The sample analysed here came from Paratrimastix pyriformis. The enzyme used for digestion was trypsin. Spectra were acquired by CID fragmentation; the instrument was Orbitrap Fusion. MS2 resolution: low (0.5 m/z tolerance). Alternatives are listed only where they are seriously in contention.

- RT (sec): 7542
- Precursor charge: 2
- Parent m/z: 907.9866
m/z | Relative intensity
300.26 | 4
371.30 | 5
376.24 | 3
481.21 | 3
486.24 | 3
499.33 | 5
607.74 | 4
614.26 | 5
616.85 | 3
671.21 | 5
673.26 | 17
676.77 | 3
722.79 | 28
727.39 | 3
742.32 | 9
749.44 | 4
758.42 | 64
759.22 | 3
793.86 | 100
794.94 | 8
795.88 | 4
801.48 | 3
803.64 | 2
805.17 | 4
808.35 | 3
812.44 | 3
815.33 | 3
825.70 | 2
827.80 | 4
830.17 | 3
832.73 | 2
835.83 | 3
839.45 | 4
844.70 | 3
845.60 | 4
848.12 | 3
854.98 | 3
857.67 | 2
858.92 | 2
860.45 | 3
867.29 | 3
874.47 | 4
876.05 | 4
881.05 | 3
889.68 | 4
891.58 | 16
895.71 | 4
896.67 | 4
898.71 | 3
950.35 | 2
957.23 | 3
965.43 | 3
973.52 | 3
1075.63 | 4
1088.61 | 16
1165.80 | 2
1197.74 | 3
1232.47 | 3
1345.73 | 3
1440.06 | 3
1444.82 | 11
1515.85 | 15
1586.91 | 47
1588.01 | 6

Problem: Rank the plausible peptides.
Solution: (+229.16)-GAQGAGAC(+57.02)SVSGLVAAPL
Est. probability: 99%

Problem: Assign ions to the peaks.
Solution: 300.26 is y3; 371.30 is y4; 727.39 is y8; 486.24 is b3; 742.32 is b7; 1088.61 is b10; 1345.73 is b13; 1444.82 is b14; 1515.85 is b15; 1586.91 is b16; 874.47 is a8; 1588.01 is b16 M+1

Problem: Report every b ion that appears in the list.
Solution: b3, b7, b10, b13, b14, b15 and b16.

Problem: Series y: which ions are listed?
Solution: y3, y4 and y8.